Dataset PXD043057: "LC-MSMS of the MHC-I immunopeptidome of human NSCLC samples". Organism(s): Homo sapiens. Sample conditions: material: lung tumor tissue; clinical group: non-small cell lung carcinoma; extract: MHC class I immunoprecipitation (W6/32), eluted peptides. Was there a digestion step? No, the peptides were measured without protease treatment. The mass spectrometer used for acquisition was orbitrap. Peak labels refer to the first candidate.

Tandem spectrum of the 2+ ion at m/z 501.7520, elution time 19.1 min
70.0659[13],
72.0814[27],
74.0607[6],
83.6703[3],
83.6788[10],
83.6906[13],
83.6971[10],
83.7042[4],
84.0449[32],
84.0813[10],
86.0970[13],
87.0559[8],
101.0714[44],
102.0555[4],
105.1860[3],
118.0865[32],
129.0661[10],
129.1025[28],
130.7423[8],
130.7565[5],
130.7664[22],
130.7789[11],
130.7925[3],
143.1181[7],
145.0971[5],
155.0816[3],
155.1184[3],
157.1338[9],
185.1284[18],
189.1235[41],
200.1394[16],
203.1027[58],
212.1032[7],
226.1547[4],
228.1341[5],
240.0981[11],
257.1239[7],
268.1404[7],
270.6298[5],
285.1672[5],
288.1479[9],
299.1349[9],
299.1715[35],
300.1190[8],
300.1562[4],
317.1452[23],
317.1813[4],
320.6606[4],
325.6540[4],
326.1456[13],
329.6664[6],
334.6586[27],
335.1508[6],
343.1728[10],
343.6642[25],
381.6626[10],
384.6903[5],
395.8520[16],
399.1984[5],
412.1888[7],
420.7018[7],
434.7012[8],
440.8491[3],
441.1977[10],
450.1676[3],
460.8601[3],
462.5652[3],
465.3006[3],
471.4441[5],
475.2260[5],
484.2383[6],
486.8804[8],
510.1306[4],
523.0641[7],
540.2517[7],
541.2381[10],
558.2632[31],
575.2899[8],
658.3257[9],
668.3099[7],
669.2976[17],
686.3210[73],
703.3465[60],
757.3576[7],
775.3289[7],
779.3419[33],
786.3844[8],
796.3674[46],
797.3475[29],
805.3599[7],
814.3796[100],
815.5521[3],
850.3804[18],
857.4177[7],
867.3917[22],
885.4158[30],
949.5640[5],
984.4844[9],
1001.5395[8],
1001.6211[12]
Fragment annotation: 118.09 is y1+ | 189.12 is y2+ | 317.18 is y3+ | 285.17 is b2+ | 558.26 is b5+ | 686.32 is b6+ | 343.66 is b6++ | 814.38 is b7+ | 885.42 is b8+ | 299.17 is y3-H2O+ | 300.16 is y3-NH3+ | 857.42 is y8-NH3+ | 268.14 is b2-NH3+ | 540.25 is b5-H2O+ | 541.24 is b5-NH3+ | 270.63 is b5-H2O++ | 668.31 is b6-H2O+ | 669.30 is b6-NH3+ | 334.66 is b6-H2O++ | 335.15 is b6-NH3++ | 796.37 is b7-H2O+ | 797.35 is b7-NH3+ | 434.70 is b8-NH3++ | 101.07 is a1+ | 658.33 is a6+ | 786.38 is a7+ | 257.12 is internal QQ | 72.08 is imm. V | 74.06 is imm. T | 84.04 is imm. Q-NH3
Hits:
- QRDGTQQAV [0.99]
PTMs: none | Chemical formula: C39H67N15O16 | Mass error: +0.4 ppm | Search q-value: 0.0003 | Protein: Latent-transforming growth factor beta-binding protein 2 (LTBP2, Q14767) | Measured neutral mass: 1001.489 Da | Order not shown by the fragments: Q1-R2, D3-T5